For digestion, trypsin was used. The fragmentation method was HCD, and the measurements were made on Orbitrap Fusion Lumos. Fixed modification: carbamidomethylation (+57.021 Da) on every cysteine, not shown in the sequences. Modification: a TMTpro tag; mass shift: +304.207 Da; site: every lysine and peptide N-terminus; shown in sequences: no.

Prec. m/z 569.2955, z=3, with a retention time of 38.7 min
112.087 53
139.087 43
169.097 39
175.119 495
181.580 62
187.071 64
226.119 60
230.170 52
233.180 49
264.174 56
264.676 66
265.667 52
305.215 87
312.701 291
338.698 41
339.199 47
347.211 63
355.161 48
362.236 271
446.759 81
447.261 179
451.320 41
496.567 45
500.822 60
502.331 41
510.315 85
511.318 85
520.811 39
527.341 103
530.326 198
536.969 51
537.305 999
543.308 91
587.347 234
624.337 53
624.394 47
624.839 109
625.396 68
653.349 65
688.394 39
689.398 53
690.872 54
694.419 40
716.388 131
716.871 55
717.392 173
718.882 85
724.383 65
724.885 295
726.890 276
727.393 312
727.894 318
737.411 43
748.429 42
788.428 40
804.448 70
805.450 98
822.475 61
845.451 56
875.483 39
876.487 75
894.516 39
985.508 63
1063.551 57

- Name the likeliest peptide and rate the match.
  {"GPAGEAGAS(+79.97)PPVRR": 0.99}

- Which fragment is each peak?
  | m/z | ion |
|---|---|
| 175.119 | y1+ |
| 312.701 | y5++ |
| 362.236 | b1+ |
| 587.347 | b4+ |
| 530.326 | b3+ |
| 717.392 | b13-H3PO4++ |
| 716.388 | b5+ |
| 527.341 | y4+ |
| 305.215 | cleaved tag |
| 510.315 | y4-NH3+ |
| 446.759 | y9-H3PO4++ |
| 347.211 | y6-H3PO4++ |
| 226.119 | int PAG |
| 264.174 | y4++ |
| 112.087 | Imm-R-NH3 |
| 355.161 | int PAGE |
| 624.394 | y5+ |
| 502.331 | a3+ |
| 688.394 | a5+ |

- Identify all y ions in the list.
  y1, y4 and y5.

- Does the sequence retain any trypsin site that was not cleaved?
  1, C-terminal to R13.

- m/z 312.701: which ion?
  The peak at m/z 312.701 belongs to y5++, i.e. the last 5 residues (PPVRR), charge 2+.

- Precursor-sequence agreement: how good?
  Against the calculated m/z of 569.2951, the error is +0.8 ppm.